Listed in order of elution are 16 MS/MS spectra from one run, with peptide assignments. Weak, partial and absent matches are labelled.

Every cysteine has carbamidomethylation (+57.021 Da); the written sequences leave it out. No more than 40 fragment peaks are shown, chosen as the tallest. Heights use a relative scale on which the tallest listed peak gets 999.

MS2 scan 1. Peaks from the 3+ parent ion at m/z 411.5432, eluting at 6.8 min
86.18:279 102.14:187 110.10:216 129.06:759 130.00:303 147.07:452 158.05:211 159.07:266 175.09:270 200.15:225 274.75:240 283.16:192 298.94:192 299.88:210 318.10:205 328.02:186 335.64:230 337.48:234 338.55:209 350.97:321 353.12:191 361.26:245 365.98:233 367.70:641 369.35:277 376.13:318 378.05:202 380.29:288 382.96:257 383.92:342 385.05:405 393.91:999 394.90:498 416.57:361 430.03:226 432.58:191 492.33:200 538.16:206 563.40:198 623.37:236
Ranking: none found

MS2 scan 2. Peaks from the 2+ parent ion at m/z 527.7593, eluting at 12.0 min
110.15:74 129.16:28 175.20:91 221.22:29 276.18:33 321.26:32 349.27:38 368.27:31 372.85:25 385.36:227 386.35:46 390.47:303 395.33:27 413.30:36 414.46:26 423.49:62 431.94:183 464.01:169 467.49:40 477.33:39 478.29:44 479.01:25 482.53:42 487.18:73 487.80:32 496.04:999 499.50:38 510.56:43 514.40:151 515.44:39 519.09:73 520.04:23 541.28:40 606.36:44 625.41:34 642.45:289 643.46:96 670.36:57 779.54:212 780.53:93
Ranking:
  GAM[Oxidation]HQEPLR (0.98)
Molecular formula: C43H71N15O14S
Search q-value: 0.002
Peak assignments:
110.15 74 immonium H
129.16 28 b2+
175.20 91 y1+
221.22 29 unassigned
276.18 33 b3+
321.26 32 unassigned
349.27 38 unassigned
368.27 31 y3-NH3+
372.85 25 unassigned
385.36 227 y3+
386.35 46 y3+ 13C
390.47 303 y6++
395.33 27 b4-H2O+
413.30 36 b4+
414.46 26 unassigned
423.49 62 unassigned
431.94 183 b8-H2O++
464.01 169 y7++
467.49 40 unassigned
477.33 39 unassigned
478.29 44 unassigned
479.01 25 unassigned
482.53 42 unassigned
487.18 73 unassigned
487.80 32 unassigned
496.04 999 unassigned
499.50 38 y8++
510.56 43 unassigned
514.40 151 y4+
515.44 39 y4+ 13C
519.09 73 unassigned
520.04 23 unassigned
541.28 40 b5+
606.36 44 unassigned
625.41 34 y5-NH3+
642.45 289 y5+
643.46 96 y5+ 13C
670.36 57 b6+
779.54 212 y6+
780.53 93 y6+ 13C

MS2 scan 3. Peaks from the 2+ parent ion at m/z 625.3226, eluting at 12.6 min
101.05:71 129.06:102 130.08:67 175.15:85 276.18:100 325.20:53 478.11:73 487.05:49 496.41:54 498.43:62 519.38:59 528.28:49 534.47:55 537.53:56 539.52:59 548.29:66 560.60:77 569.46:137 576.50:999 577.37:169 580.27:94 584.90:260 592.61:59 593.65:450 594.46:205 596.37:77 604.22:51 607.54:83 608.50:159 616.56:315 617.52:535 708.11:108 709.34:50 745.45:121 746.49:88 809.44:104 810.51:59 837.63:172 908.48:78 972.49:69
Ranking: unidentified

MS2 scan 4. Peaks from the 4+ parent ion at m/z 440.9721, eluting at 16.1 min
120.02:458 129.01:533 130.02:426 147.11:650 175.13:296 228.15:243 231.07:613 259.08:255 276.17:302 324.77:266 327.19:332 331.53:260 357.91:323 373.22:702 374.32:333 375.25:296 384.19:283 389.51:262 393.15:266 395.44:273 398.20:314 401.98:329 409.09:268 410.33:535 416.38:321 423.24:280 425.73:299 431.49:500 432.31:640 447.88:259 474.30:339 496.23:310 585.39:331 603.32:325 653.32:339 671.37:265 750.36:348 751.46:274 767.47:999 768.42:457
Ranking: unassigned

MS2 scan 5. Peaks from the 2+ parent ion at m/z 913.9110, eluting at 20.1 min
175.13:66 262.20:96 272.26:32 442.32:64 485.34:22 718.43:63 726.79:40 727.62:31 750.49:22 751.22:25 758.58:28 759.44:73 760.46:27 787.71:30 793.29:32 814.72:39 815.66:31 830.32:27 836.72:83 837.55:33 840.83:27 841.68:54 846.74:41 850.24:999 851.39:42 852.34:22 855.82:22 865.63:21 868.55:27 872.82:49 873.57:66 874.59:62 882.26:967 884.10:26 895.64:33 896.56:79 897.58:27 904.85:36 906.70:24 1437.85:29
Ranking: unassigned

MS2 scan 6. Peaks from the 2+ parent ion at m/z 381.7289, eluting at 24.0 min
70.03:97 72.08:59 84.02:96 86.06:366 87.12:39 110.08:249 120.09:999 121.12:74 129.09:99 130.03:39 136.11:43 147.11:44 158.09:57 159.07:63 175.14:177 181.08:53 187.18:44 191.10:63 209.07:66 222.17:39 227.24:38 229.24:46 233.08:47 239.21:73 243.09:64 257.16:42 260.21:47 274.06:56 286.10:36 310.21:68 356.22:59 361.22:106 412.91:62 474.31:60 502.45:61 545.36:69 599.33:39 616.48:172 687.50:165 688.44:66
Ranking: none found

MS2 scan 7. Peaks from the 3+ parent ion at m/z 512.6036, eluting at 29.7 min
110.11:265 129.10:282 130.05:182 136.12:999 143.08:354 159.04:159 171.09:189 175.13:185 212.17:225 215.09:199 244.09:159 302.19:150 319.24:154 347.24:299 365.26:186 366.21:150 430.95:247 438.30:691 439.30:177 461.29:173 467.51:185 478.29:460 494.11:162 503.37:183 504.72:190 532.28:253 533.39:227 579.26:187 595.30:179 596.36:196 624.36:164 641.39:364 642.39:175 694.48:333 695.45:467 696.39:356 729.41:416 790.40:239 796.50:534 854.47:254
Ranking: no confident match

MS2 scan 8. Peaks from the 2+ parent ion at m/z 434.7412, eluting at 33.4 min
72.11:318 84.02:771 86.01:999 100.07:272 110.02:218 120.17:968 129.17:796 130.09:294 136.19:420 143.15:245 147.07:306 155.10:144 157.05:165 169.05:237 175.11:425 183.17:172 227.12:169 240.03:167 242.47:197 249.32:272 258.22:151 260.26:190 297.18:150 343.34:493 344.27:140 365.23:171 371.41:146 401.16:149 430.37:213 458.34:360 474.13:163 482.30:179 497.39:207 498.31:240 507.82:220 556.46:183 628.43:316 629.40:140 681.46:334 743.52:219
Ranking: no peptide assigned

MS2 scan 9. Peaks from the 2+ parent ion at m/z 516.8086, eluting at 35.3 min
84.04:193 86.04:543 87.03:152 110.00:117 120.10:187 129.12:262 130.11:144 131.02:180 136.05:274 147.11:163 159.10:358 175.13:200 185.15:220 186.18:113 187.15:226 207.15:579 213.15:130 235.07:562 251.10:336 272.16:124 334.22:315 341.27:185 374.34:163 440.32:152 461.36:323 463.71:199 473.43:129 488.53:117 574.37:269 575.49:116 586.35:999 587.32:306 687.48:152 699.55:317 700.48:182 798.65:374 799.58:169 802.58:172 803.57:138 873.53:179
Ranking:
  SFVLPDKVK (0.95)
Molecular formula: C49H81N11O13
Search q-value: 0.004
Protein match: Heat shock protein HSP28 (HSP28, S8F5A4)
Peak assignments:
84.04 193 unassigned
86.04 543 immonium L/I
87.03 152 unassigned
110.00 117 unassigned
120.10 187 immonium F
129.12 262 y1-H2O+
130.11 144 unassigned
131.02 180 unassigned
136.05 274 unassigned
147.11 163 y1+
159.10 358 unassigned
175.13 200 unassigned
185.15 220 unassigned
186.18 113 unassigned
187.15 226 unassigned
207.15 579 a2+
213.15 130 unassigned
235.07 562 b2+
251.10 336 unassigned
272.16 124 unassigned
334.22 315 b3+
341.27 185 unassigned
374.34 163 y3+
440.32 152 unassigned
461.36 323 unassigned
463.71 199 unassigned
473.43 129 y8++
488.53 117 unassigned
574.37 269 unassigned
575.49 116 unassigned
586.35 999 y5+
587.32 306 y5+ 13C
687.48 152 unassigned
699.55 317 y6+
700.48 182 y6+ 13C
798.65 374 y7+
799.58 169 y7+ 13C
802.58 172 unassigned
803.57 138 unassigned
873.53 179 unassigned

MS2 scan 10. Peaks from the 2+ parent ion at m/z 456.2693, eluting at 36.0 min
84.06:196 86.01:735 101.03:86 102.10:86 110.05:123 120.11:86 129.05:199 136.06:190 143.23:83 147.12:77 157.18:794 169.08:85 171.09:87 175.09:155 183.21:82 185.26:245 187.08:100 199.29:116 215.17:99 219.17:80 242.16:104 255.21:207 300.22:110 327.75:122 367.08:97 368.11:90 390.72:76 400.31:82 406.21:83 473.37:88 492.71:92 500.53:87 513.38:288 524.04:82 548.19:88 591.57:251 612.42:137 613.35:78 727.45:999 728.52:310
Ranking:
  AIDVLQPR (0.90)
Molecular formula: C40H70N12O12
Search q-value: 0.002
Protein match: Uncharacterized protein (TGME49_223270, S8GEL4)
Peak assignments:
84.06 196 unassigned
86.01 735 immonium L/I
101.03 86 unassigned
102.10 86 unassigned
110.05 123 unassigned
120.11 86 unassigned
129.05 199 unassigned
136.06 190 unassigned
143.23 83 unassigned
147.12 77 unassigned
157.18 794 a2+ or y1-H2O+
169.08 85 unassigned
171.09 87 unassigned
175.09 155 y1+
183.21 82 unassigned
185.26 245 b2+
187.08 100 unassigned
199.29 116 unassigned
215.17 99 unassigned
219.17 80 unassigned
242.16 104 unassigned
255.21 207 y2-NH3+
300.22 110 b3+
327.75 122 unassigned
367.08 97 unassigned
368.11 90 unassigned
390.72 76 unassigned
400.31 82 y3+
406.21 83 unassigned
473.37 88 unassigned
492.71 92 unassigned
500.53 87 unassigned
513.38 288 y4+
524.04 82 unassigned
548.19 88 unassigned
591.57 251 unassigned
612.42 137 y5+
613.35 78 unassigned
727.45 999 y6+
728.52 310 y6+ 13C

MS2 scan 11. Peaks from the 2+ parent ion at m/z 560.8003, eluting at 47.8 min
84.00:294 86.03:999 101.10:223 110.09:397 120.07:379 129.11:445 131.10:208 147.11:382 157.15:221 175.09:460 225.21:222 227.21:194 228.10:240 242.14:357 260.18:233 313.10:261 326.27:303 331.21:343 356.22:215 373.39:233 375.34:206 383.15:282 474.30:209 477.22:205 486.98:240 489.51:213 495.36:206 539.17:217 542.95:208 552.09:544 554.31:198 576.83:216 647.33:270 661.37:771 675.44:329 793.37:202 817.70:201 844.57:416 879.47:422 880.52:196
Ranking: none found

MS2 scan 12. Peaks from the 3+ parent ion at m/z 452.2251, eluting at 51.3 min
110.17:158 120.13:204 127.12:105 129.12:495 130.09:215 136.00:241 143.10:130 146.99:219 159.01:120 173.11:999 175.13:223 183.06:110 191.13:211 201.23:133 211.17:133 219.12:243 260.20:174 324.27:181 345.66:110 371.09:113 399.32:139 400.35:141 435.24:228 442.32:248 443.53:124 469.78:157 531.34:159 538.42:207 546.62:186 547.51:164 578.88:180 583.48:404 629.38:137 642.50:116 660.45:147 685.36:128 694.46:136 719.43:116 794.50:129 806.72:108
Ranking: no reliable match

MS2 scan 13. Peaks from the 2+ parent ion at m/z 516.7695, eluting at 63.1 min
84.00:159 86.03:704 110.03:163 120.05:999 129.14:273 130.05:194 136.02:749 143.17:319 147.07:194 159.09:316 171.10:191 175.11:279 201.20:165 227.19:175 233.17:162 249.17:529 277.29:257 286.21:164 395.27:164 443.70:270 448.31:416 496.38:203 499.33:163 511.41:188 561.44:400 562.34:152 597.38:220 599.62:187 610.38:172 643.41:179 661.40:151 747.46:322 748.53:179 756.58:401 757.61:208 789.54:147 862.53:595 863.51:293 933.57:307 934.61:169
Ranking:
  VADWLLCR (0.95)
Molecular formula: C46H73N13O12S
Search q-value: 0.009
Protein match: CDK5 regulatory subunit-associated protein 3 (TGME49_310630, A0A125YLY1)
Peak assignments:
84.00 159 unassigned
86.03 704 immonium L/I
110.03 163 unassigned
120.05 999 unassigned
129.14 273 unassigned
130.05 194 unassigned
136.02 749 unassigned
143.17 319 a2+
147.07 194 unassigned
159.09 316 immonium W
171.10 191 b2+
175.11 279 y1+
201.20 165 unassigned
227.19 175 unassigned
233.17 162 unassigned
249.17 529 unassigned
277.29 257 unassigned
286.21 164 b3+
395.27 164 unassigned
443.70 270 unassigned
448.31 416 y3+
496.38 203 unassigned
499.33 163 unassigned
511.41 188 unassigned
561.44 400 y4+
562.34 152 y4+ 13C
597.38 220 unassigned
599.62 187 unassigned
610.38 172 unassigned
643.41 179 unassigned
661.40 151 unassigned
747.46 322 y5+
748.53 179 y5+ 13C
756.58 401 unassigned
757.61 208 unassigned
789.54 147 unassigned
862.53 595 y6+
863.51 293 y6+ 13C
933.57 307 y7+
934.61 169 y7+ 13C

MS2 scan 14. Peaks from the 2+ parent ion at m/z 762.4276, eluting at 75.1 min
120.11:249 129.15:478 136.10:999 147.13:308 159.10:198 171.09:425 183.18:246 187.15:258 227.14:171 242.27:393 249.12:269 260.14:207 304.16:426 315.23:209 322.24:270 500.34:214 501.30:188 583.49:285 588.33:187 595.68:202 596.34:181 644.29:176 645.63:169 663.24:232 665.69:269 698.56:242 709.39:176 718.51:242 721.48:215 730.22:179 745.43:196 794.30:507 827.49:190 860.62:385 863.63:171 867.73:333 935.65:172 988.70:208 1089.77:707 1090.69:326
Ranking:
  ASYITQYNPILLK (0.99)
Molecular formula: C72H114N16O20
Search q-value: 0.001
Protein match: DNA-directed RNA polymerase subunit (TGME49_300680, S8FYX7)
Peak assignments:
120.11 249 unassigned
129.15 478 y1-H2O+
136.10 999 immonium Y
147.13 308 y1+
159.10 198 b2+
171.09 425 unassigned
183.18 246 unassigned
187.15 258 unassigned
227.14 171 unassigned
242.27 393 y2-H2O+
249.12 269 unassigned
260.14 207 y2+
304.16 426 b3-H2O+
315.23 209 unassigned
322.24 270 b3+
500.34 214 unassigned
501.30 188 unassigned
583.49 285 y5+
588.33 187 unassigned
595.68 202 unassigned
596.34 181 unassigned
644.29 176 unassigned
645.63 169 unassigned
663.24 232 unassigned
665.69 269 unassigned
698.56 242 unassigned
709.39 176 unassigned
718.51 242 unassigned
721.48 215 unassigned
730.22 179 unassigned
745.43 196 unassigned
794.30 507 unassigned
827.49 190 b7+
860.62 385 y7+
863.63 171 unassigned
867.73 333 unassigned
935.65 172 unassigned
988.70 208 y8+
1089.77 707 y9+
1090.69 326 y9+ 13C

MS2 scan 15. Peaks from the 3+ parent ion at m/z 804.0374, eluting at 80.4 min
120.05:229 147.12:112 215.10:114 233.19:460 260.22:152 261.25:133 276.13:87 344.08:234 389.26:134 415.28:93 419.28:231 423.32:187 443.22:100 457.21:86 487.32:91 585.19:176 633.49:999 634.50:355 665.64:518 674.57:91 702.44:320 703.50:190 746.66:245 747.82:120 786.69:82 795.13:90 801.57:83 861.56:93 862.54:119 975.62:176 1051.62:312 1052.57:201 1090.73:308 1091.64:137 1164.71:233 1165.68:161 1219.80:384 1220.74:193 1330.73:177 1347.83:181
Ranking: unidentified

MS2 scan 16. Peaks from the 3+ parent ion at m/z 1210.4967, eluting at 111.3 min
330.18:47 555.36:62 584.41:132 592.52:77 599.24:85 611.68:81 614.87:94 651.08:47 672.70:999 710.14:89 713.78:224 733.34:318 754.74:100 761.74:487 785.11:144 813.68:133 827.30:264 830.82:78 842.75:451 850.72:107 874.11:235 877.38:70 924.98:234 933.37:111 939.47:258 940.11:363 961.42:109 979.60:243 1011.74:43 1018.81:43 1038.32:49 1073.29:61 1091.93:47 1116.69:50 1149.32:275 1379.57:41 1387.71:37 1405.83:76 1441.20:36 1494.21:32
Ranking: no peptide assigned

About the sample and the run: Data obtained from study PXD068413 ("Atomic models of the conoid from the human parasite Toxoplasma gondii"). Source organism: Toxoplasma gondii. For digestion, trypsin was used. Instrument | Orbitrap Eclipse. Fragment m/z values are accurate only to about 0.5.